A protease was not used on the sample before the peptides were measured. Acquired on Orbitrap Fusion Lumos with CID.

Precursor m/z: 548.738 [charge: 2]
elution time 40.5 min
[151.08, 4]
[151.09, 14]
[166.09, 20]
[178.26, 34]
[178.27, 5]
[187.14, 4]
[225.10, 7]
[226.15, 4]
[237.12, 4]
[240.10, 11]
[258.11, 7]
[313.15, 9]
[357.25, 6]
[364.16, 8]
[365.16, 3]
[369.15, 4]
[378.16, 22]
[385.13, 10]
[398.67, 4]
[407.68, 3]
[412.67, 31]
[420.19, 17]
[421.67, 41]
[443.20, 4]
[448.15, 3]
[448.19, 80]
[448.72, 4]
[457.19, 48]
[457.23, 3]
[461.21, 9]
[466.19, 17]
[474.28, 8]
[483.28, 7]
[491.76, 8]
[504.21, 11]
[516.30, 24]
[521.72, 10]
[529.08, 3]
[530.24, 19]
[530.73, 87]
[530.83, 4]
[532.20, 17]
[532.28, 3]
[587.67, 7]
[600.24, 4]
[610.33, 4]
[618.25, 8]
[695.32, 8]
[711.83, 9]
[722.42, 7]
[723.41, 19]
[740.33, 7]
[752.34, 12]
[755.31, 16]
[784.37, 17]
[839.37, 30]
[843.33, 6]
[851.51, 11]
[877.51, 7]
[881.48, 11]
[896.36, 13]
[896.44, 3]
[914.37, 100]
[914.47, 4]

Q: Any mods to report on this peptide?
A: No modifications to list.

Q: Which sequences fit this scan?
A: QESGFSHSAF (almost certain, 99%)

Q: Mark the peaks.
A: y1 +F 166.09 | y2 +A 237.12 | y4 +HS 461.21 | y6 +FS 695.32 | y7 +G 752.34 | y8 +S 839.37 | y8^2 420.19 | b2 +QE 258.11 | b9^2 466.19 | y5-H2O 530.24 | b2-H2O 240.10 | b4-NH3 385.13 | b5-NH3 532.20 | b6-H2O 618.25 | b7-H2O 755.31 | b7-H2O^2 378.16 | b8-NH3 843.33 | b8-H2O^2 421.67 | b9-NH3 914.37 | b9-H2O^2 457.19 | int. SH 225.10

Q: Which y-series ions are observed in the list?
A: y1, y2, y4, y6, y7 and y8.